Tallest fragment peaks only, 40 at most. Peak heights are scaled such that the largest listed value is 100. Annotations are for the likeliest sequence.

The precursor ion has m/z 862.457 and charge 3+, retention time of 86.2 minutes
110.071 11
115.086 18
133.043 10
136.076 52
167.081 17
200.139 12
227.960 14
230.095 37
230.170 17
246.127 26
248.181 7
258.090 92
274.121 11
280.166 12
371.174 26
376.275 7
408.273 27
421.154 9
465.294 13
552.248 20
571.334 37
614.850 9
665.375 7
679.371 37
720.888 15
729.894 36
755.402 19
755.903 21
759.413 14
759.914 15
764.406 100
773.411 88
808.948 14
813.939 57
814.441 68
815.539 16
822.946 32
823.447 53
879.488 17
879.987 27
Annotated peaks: {"552.248": "y4", "815.539": "b3", "408.273": "b3 2+", "465.294": "b4 2+", "571.334": "b6 2+", "614.850": "b7 2+", "679.371": "b8 2+", "729.894": "b9 2+", "773.411": "b10 2+", "822.946": "b11 2+", "879.488": "b12 2+", "720.888": "b9-H2O 2+", "764.406": "b10-H2O 2+", "813.939": "b11-H2O 2+", "230.095": "PC[Carbamidomethyl]-CO internal", "246.127": "C[Carbamidomethyl]L-CO internal", "258.090": "PC[Carbamidomethyl] internal", "274.121": "C[Carbamidomethyl]L internal", "371.174": "PC[Carbamidomethyl]L internal", "421.154": "YPC[Carbamidomethyl] internal", "133.043": "Imm-C(cam)", "136.076": "Imm-Y", "230.170": "intact tag", "814.441": "b11-H2O 2+ isotope", "823.447": "b11 2+ isotope", "879.987": "b12 2+ isotope"}
Best hit: [TMT6plex]-LK[TMT6plex]DNPDSETSVLLYPC[Carbamidomethyl]LY (secure)
Modified residues: a TMT 6/10/11-plex tag on the N-terminus, a TMT 6/10/11-plex tag on K2 and carbamidomethylation on C16
Formula: C111[13C]8H187N23[15N]2O36S
Precursor neutral mass: 2584.349 Da
Specificity: one end was not made by the enzyme
Residues the ladder does not order: L1-D3, P5-D6, L13-Y14, P15-Y18

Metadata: Origin (species): Drosophila melanogaster. The proteins had been digested by trypsin. Which instrument and fragmentation? Orbitrap Fusion and HCD.